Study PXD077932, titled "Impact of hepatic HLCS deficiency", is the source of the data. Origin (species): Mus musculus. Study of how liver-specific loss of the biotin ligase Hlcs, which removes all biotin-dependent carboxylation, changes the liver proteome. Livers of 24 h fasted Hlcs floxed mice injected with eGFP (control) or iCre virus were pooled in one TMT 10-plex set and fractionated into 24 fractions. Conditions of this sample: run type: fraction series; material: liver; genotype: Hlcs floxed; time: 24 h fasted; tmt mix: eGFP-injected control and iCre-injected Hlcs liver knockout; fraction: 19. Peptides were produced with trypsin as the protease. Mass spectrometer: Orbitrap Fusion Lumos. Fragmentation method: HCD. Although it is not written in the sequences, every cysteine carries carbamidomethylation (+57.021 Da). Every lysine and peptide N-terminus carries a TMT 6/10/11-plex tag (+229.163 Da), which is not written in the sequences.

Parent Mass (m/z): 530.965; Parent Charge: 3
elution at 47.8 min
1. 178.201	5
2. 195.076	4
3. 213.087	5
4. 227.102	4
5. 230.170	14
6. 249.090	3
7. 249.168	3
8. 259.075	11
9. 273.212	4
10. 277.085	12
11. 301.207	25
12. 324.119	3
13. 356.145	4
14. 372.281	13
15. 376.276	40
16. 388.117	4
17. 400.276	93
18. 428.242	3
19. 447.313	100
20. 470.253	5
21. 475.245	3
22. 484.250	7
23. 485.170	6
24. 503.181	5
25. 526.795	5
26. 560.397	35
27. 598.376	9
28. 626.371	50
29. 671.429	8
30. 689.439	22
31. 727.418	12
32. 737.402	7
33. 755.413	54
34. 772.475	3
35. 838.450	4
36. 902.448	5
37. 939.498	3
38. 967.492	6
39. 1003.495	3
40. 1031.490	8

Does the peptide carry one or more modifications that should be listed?
Yes. To report: oxidation on M6.

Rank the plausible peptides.
AVPEEM[+15.9949]ELAK (firm, 99%)

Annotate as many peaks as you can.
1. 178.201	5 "unassigned"
2. 195.076	4 "unassigned"
3. 213.087	5 "unassigned"
4. 227.102	4 "int PE"
5. 230.170	14 "cleaved tag"
6. 249.090	3 "int EM[+15.9949]-CO"
7. 249.168	3 "unassigned"
8. 259.075	11 "int EM[+15.9949]-H2O"
9. 273.212	4 "a1"
10. 277.085	12 "int EM[+15.9949]"
11. 301.207	25 "b1"
12. 324.119	3 "unassigned"
13. 356.145	4 "int PEE"
14. 372.281	13 "a2"
15. 376.276	40 "y1"
16. 388.117	4 "unassigned"
17. 400.276	93 "b2"
18. 428.242	3 "unassigned"
19. 447.313	100 "y2"
20. 470.253	5 "unassigned"
21. 475.245	3 "unassigned"
22. 484.250	7 "unassigned"
23. 485.170	6 "unassigned"
24. 503.181	5 "int PEEM[+15.9949]"
25. 526.795	5 "unassigned"
26. 560.397	35 "y3"
27. 598.376	9 "a4"
28. 626.371	50 "b4"
29. 671.429	8 "y4-H2O"
30. 689.439	22 "y4"
31. 727.418	12 "a5"
32. 737.402	7 "b5-H2O"
33. 755.413	54 "b5"
34. 772.475	3 "y5-CH4SO"
35. 838.450	4 "b6-CH4SO"
36. 902.448	5 "b6"
37. 939.498	3 "unassigned"
38. 967.492	6 "b7-CH4SO"
39. 1003.495	3 "a7"
40. 1031.490	8 "b7"

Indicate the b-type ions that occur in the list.
b1, b2, b4, b5, b6 and b7.